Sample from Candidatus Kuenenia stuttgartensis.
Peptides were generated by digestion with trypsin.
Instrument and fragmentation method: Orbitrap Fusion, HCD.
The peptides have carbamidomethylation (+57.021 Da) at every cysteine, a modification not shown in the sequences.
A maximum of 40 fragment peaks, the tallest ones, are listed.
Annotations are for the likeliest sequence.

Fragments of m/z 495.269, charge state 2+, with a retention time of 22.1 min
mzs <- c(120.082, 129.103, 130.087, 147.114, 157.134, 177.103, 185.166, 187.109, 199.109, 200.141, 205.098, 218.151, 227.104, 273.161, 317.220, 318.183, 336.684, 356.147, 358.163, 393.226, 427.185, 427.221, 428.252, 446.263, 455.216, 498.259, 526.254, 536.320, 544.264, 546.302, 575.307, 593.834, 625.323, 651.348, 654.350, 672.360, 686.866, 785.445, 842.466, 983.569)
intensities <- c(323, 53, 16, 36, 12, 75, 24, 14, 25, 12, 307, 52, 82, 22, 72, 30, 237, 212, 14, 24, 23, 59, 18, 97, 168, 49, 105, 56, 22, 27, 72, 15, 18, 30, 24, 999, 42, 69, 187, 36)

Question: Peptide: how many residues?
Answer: 9 residues.

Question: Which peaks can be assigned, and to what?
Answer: 147.114 y1 | 218.151 y2 | 317.220 y3 | 446.263 y4 | 575.307 y5 | 672.360 y6 | 336.684 y6++ | 785.445 y7 | 393.226 y7++ | 842.466 y8 | 205.098 b2 | 318.183 b3 | 129.103 y1-H2O | 130.087 y1-NH3 | 200.141 y2-H2O | 428.252 y4-H2O | 654.350 y6-H2O | 177.103 a2 | 199.109 PE-CO internal | 227.104 PE internal | 356.147 PEE internal | 358.163 EEV internal | 455.216 PEEV internal | 526.254 PEEVA internal | 120.082 Imm-F

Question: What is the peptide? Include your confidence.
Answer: FGLPEEVAK (confidence 99%)

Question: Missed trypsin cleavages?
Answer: No, none.